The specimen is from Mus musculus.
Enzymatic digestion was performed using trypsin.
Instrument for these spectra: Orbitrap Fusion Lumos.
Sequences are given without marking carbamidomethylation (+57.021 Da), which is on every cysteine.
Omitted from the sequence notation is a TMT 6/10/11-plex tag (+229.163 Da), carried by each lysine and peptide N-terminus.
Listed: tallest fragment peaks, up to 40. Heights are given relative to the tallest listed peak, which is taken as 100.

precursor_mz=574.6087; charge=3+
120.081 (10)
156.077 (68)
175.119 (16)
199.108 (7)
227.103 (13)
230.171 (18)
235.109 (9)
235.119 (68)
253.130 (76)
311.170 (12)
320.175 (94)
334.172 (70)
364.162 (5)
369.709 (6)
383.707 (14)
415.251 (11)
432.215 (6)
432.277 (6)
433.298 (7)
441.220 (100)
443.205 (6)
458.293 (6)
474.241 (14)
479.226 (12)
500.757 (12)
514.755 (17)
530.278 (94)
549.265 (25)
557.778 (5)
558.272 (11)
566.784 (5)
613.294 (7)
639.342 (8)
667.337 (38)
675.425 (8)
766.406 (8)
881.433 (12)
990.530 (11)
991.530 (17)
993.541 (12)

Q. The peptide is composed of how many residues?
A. Residues: 13.

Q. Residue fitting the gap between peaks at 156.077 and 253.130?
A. The gap amounts to 97.053; the matching residue is proline (P) at residue mass 97.053.

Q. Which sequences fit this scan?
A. GQDHVDFSQPEPH
Reliability: confident

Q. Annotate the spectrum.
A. 156.077 is y1 | 253.130 is y2 | 479.226 is y4 | 415.251 is b2 | 530.278 is b3 | 667.337 is b4 | 334.172 is b4++ | 766.406 is b5 | 383.707 is b5++ | 881.433 is b6 | 441.220 is b6++ | 514.755 is b7++ | 558.272 is b8++ | 235.119 is y2-H2O | 364.162 is y3-H2O | 432.215 is b6-H2O++ | 549.265 is b8-H2O++ | 613.294 is b9-H2O++ | 639.342 is a4 | 199.108 is int(PE-CO) | 227.103 is int(PE) | 235.109 is int(FS) | 120.081 is imm. F | 230.171 is cleaved tag

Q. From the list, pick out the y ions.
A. y1, y2 and y4.